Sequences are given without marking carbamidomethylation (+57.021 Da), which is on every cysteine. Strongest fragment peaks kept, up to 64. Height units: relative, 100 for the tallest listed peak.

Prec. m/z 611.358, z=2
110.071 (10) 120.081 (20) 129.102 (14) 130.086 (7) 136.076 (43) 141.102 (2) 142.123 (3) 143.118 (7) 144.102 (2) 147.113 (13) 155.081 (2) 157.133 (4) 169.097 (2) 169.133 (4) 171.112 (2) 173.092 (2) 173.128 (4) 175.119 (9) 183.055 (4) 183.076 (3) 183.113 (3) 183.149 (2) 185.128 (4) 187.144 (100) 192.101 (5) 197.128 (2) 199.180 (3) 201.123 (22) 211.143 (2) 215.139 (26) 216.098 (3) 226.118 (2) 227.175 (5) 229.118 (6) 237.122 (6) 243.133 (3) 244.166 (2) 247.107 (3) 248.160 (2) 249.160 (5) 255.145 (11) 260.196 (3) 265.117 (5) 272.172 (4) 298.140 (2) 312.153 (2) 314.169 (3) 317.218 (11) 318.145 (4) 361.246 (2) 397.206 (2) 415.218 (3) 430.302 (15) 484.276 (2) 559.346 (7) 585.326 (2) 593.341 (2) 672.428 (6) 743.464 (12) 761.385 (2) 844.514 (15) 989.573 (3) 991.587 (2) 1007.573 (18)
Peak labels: 147.113 y1 +K; 260.196 y2 +L; 317.218 y3 +G; 430.302 y4 +L; 559.346 y5 +E; 672.428 y6 +L; 743.464 y7 +A; 844.514 y8 +T; 1007.573 y9 +Y; 215.139 b2 +TL; 129.102 y1-H2O; 130.086 y1-NH3; 989.573 y9-H2O; 197.128 b2-H2O; 187.144 a2; 143.118 internal LG-CO; 155.081 internal TA-H2O; 157.133 internal AL-CO; 171.112 internal LG; 173.092 internal TA; 185.128 internal AL; 237.122 internal YT-CO; 243.133 internal LE; 247.107 internal YT-H2O; 265.117 internal YT; 314.169 internal ALE; 415.218 internal TALE; 136.076 Y immonium
Peptide call: TLYTALELGLK
Confidence: 0.99
Could also be: -
Mods: none | Theoretical neutral mass: 1220.7016 Da | Explained intensity: 68% | Cleavages seen: 9 of 10 | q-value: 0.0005 | Neutral mass: 1220.701 Da

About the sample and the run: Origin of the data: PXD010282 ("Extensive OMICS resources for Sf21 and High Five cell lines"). The study's record names Spodoptera frugiperda and Trichoplusia ni. Experimental condition: strain: Sf21; material: cells; extract: tryptic peptides, high pH reversed-phase prefractionated; method: MaxQuant Andromeda peak list, HCD FTMS. The proteins had been digested by trypsin. The peak lists were processed by MaxQuant, which moves fragments of known charge to their 1+ m/z.